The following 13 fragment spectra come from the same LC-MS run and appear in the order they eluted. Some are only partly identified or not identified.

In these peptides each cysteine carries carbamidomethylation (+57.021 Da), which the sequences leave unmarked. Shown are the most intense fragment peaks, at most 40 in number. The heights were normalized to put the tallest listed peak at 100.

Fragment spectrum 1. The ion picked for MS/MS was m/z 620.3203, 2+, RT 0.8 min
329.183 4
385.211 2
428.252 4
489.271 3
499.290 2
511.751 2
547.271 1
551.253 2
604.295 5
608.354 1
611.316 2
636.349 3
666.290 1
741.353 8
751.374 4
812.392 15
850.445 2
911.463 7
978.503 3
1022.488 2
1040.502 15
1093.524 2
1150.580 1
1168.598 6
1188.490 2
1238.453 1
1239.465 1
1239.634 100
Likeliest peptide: AKEVAHNVEDK
Match confidence: confident, 99%
Molecular formula: C52H86N16O19
Explained intensity: 92%
Bond coverage: 8 of 10
Matched peaks: 1239.63 parent+, 812.39 y7+, 1040.50 y9+, 741.35 y6+, 911.46 y8+, 1168.60 y10+, 604.30 y5+, 428.25 b4+, 329.18 b3+, 978.50 b9+, 636.35 b6+, 1093.52 b10+, 611.32 parent-H2O++, 511.75 y9-H2O++, 499.29 b5+, 1022.49 y9-H2O+, 608.35 a6+, 547.27 b10++, 1150.58 y10-H2O+

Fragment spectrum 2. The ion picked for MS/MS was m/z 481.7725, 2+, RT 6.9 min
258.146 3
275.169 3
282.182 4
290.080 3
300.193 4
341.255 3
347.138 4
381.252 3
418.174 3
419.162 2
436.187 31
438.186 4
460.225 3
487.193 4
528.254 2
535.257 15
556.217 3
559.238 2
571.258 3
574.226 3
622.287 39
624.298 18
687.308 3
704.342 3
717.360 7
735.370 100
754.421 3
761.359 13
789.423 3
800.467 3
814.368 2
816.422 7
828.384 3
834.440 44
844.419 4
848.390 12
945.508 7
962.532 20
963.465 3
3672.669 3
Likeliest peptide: KVLSVCEK
Match confidence: confident, 99%
Molecular formula: C41H75N11O13S
Explained intensity: 73%
Bond coverage: 6 of 7
Matched peaks: 735.37 y6+, 834.44 y7+, 622.29 y5+, 436.19 y3+, 962.53 parent+, 535.26 y4+, 717.36 y6-H2O+, 816.42 b7+, 300.19 int(VLS), 347.14 int(SVC), 282.18 int(VLS-H2O), 290.08 int(CE), 258.15 y2-H2O+, 418.17 y3-H2O+, 341.26 b3+, 460.23 int(LSVC), 419.16 y3-NH3+

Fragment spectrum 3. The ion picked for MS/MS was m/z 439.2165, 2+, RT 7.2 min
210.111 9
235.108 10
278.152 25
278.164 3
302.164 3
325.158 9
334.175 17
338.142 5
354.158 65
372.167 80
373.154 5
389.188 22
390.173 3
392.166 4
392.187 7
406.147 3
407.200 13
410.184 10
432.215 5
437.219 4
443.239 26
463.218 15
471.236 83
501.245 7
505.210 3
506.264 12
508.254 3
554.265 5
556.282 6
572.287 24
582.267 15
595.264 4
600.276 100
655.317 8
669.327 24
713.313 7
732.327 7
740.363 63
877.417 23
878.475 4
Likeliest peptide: HAYVEMK
Match confidence: confident, 99%
Molecular formula: C39H60N10O11S
Explained intensity: 85%
Bond coverage: 5 of 6
Matched peaks: 600.28 b5+, 471.24 b4+, 372.17 b3+, 354.16 b3-H2O+, 740.36 y6+, 443.24 a4+, 278.15 y2+, 572.29 a5+, 669.33 y5+, 877.42 parent+, 389.19 y3-H2O+, 334.18 int(AYV), 582.27 b5-H2O+, 463.22 int(AYVE), 407.20 y3+, 506.26 y4+, 235.11 int(AY), 713.31 b6-H2O+, 390.17 y3-NH3+

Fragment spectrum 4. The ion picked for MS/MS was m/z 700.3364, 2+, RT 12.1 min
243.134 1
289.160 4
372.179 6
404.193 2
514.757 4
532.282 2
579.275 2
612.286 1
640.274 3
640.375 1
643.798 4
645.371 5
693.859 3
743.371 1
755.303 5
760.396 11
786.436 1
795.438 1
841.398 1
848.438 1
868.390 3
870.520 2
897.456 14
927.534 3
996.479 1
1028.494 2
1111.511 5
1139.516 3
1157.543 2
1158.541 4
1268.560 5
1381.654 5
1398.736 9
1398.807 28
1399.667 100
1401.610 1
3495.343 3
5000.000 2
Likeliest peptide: IEEMHDLKDNR
Match confidence: confident, 99%
Molecular formula: C57H94N18O21S
Explained intensity: 74%
Bond coverage: 9 of 10
Matched peaks: 1399.67 parent+, 897.46 y7+, 760.40 y6+, 372.18 b3+, 755.30 b6+, 645.37 y5+, 1268.56 y10-H2O+, 1111.51 b9+, 289.16 y2+, 643.80 y10++, 514.76 y8++, 640.27 b5+, 868.39 b7+, 1139.52 y9-H2O+, 1028.49 y8+, 579.28 y9++, 532.28 y4+, 1157.54 y9+, 404.19 y3+, 743.37 y6-NH3+, 243.13 b2+, 996.48 b8+, 612.29 a5+

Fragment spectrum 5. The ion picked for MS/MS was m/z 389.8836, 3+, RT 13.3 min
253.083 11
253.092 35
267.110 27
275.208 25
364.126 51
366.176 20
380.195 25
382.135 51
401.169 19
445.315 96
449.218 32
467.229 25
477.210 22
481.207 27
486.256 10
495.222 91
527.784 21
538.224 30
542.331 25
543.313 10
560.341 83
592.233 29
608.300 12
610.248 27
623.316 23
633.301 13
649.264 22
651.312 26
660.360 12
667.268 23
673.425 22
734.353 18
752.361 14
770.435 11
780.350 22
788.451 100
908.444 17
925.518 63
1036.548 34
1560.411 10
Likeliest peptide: LEHDIDGLKK
Match confidence: confident, 99%
Molecular formula: C51H86N14O17
Explained intensity: 75%
Bond coverage: 8 of 9
Matched peaks: 788.45 y7+, 445.32 y4+, 495.22 b4+, 560.34 y5+, 925.52 y8+, 382.14 int(EHD), 364.13 int(EHD-H2O), 253.09 int(HD), 1036.55 y9-H2O+, 481.21 int(HDID), 267.11 int(EH), 275.21 y2+, 467.23 a4+, 380.20 b3+, 542.33 y5-H2O+, 780.35 b7+, 673.43 y6+, 477.21 b4-H2O+, 527.78 y9++, 366.18 int(HDI), 401.17 int(DIDG), 752.36 a7+, 608.30 b5+, 770.44 y7-H2O+, 543.31 y5-NH3+

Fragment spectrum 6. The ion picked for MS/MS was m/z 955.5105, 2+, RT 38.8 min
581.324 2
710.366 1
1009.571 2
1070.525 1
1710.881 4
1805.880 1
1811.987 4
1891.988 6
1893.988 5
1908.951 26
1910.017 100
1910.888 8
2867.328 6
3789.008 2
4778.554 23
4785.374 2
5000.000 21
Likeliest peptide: KAHLMEIQLNGGTIEQK
Match confidence: possible, 60%
Other candidates: other - possible, 40%
Matched peaks: 1910.02 parent+, 1710.88 y15+, 581.32 b5+, 710.37 b6+

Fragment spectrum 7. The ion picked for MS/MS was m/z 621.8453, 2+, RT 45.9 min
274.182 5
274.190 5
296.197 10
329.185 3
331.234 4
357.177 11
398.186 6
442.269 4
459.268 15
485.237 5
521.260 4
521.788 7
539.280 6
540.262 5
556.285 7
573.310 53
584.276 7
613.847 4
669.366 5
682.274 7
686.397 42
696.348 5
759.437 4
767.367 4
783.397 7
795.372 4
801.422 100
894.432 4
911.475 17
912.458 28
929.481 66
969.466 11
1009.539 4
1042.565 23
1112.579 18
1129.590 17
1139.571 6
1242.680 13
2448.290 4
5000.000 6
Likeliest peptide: LSIQDINGQVR
Match confidence: confident, 99%
Molecular formula: C52H91N17O18
Explained intensity: 82%
Bond coverage: 8 of 10
Matched peaks: 801.42 y7+, 929.48 y8+, 573.31 y5+, 686.40 y6+, 912.46 y8-NH3+, 1042.57 y9+, 1112.58 y10-NH3+, 1129.59 y10+, 911.48 y8-H2O+, 459.27 y4+, 1242.68 parent+, 357.18 int(IQD), 296.20 b3-H2O+, 521.79 y9++, 556.29 y5-NH3+, 539.28 b5-H2O+, 669.37 y6-NH3+, 540.26 b5-NH3+, 274.19 y2+, 442.27 b4+, 329.19 int(SIQ)

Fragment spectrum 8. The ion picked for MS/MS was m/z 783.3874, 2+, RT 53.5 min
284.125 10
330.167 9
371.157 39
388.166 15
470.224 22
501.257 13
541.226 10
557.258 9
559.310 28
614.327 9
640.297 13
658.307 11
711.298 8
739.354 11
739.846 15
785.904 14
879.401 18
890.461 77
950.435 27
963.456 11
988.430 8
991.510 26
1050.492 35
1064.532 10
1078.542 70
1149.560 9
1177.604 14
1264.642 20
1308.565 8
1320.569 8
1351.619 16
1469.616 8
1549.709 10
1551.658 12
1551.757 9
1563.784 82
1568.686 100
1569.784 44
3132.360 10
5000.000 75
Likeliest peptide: TLDSVSNTYQYFK
Match confidence: probable, 90%
Molecular formula: C71H104N16O24
Explained intensity: 8%
Bond coverage: 5 of 12
Matched peaks: 1050.49 y8+, 1351.62 y11+, 963.46 y7+, 1149.56 y9+, 330.17 b3+

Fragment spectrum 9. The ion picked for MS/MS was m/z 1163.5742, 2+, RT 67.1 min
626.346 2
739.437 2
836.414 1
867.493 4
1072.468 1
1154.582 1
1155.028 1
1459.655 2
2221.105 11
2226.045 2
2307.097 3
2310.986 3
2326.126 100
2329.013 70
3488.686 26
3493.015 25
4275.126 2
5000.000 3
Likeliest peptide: TSGPAVLIQPSMYWHEGPEAR
Match confidence: possible, 60%
Other candidates: other - possible, 40%
Matched peaks: 2326.13 parent+, 867.49 b9+, 626.35 b7+, 739.44 b8+, 1459.66 y12+, 1154.58 parent-H2O++

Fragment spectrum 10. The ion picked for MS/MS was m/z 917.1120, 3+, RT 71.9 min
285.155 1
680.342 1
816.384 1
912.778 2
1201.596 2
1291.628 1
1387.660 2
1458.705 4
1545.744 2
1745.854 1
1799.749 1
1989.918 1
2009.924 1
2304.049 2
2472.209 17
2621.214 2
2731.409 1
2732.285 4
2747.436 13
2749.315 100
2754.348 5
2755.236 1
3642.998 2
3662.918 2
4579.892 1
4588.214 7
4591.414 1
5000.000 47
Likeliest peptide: KLDESLTYHNWASSLDEENAWIK
Match confidence: probable, 90%
Molecular formula: C123H181N31O41
Explained intensity: 52%
Bond coverage: 8 of 22
Matched peaks: 2749.32 parent+, 1458.71 b12+, 1387.66 b11+, 1201.60 b10+, 1545.74 b13+, 2304.05 b20+, 2621.21 y22+, 1745.85 b15+, 1291.63 y11+, 1989.92 b17+

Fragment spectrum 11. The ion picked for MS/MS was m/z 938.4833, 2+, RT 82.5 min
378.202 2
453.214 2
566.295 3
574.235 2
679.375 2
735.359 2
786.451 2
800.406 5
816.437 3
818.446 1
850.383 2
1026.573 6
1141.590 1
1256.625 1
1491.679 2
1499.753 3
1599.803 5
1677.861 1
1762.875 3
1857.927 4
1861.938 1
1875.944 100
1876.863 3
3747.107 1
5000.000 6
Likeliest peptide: LYTLEDDPLHLLYDR
Match confidence: confident, 99%
Molecular formula: C86H130N20O27
Explained intensity: 84%
Bond coverage: 10 of 14
Matched peaks: 1875.94 parent+, 1026.57 y8+, 800.41 y13++, 1599.80 y13+, 1762.88 y14+, 816.44 y6+, 566.30 y4+, 679.38 y5+, 850.38 b7+, 735.36 b6+, 453.21 y3+, 378.20 b3+, 1256.63 y10+, 1141.59 y9+

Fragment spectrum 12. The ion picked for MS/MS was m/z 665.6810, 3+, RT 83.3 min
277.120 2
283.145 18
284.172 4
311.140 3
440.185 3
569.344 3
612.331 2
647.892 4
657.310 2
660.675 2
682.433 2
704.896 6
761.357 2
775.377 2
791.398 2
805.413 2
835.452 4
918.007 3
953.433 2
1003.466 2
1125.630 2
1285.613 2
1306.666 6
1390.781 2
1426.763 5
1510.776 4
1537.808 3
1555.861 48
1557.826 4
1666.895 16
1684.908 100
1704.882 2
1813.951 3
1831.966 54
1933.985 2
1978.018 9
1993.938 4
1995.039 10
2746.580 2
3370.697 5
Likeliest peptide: YFEFDNIRDILALTHK
Match confidence: probable, 90%
Molecular formula: C93H139N23O26
Explained intensity: 78%
Bond coverage: 7 of 15
Matched peaks: 1684.91 y14+, 1831.97 y15+, 1555.86 y13+, 283.15 a2+, 1666.90 y14-H2O+, 1995.04 parent+, 704.90 y12++, 284.17 y2+, 311.14 b2+, 1813.95 y15-H2O+, 440.19 b3+, 569.34 y5+, 682.43 y6+, 277.12 int(FE), 1390.78 y12-H2O+, 657.31 b10++

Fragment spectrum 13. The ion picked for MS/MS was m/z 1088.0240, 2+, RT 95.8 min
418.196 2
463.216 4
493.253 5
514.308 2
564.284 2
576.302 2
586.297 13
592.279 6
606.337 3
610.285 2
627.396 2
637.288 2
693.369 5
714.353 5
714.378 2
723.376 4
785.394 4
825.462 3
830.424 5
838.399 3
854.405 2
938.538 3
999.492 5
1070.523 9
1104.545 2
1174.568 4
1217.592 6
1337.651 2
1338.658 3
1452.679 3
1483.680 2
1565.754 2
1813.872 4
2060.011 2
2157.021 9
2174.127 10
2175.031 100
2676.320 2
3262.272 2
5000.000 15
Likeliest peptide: DFVTFLDYGWTHSIGNFR
Match confidence: confident, 99%
Molecular formula: C103H139N25O28
Explained intensity: 60%
Bond coverage: 11 of 17
Matched peaks: 2175.03 parent+, 592.28 b5-H2O+, 830.42 y7+, 693.37 y6+, 493.25 y4+, 1813.87 y15+, 463.22 b4+, 1174.57 y10+, 723.38 b6+, 1452.68 y12+, 1338.66 y11+ isotope, 838.40 b7+, 606.34 y5+, 1565.75 y13+, 2060.01 y17+, 1337.65 y11+, 610.29 b5+
Probable second peptide in the scan: ILIGMVDTIFADVAQPDQAR [z=2] - 586.30 y5+, 714.35 y6+, 785.39 y7+, 999.49 y9+, 1070.52 y10+, 1217.59 y11+

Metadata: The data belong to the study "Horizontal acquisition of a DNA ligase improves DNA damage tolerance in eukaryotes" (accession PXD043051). Organism: Adineta vaga. Conditions of this sample: material: whole animal soluble protein extract. Digestion was done with trypsin. Instrument | timsTOF Pro.